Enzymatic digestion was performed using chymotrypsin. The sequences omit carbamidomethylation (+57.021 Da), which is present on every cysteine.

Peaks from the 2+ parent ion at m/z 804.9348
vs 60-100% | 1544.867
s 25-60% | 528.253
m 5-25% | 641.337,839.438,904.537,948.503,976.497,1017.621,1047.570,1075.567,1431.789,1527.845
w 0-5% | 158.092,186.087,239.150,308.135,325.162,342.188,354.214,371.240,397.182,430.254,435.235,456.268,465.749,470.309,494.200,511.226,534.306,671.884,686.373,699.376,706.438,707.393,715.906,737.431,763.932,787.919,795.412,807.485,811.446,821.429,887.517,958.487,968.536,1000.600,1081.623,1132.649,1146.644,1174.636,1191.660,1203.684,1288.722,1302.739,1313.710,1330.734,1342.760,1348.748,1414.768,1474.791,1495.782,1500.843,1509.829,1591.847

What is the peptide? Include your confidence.
NARADLPTHVVRM[+15.9949]L (confident)

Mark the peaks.
158.092 = a2, 186.087 = b2, 325.162 = b3-NH3, 342.188 = b3, 371.240 = y3-CH4SO, 435.235 = y3, 470.309 = y4-CH4SO, 511.226 = b5-NH3, 528.253 = b5, 534.306 = y4, 641.337 = b6, 706.438 = y6-CH4SO, 807.485 = y7-CH4SO, 811.446 = a8, 821.429 = b8-H2O, 839.438 = b8, 904.537 = y8-CH4SO, 948.503 = a9, 958.487 = b9-H2O, 968.536 = y8, 976.497 = b9, 1017.621 = y9-CH4SO, 1047.570 = a10, 1075.567 = b10, 1081.623 = y9, 1132.649 = y10-CH4SO, 1146.644 = a11, 1174.636 = b11, 1203.684 = y11-CH4SO, 1302.739 = a12, 1313.710 = b12-NH3, 1330.734 = b12

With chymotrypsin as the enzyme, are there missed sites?
Missed cleavages: none.

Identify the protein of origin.
Probable citrate synthase, mitochondrial (cts-1, P34575), residues 144 to 157.

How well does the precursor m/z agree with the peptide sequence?
The calculated value is m/z 804.9356, and the resulting error is -1.0 ppm.

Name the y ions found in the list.
y3, y4, y8 and y9.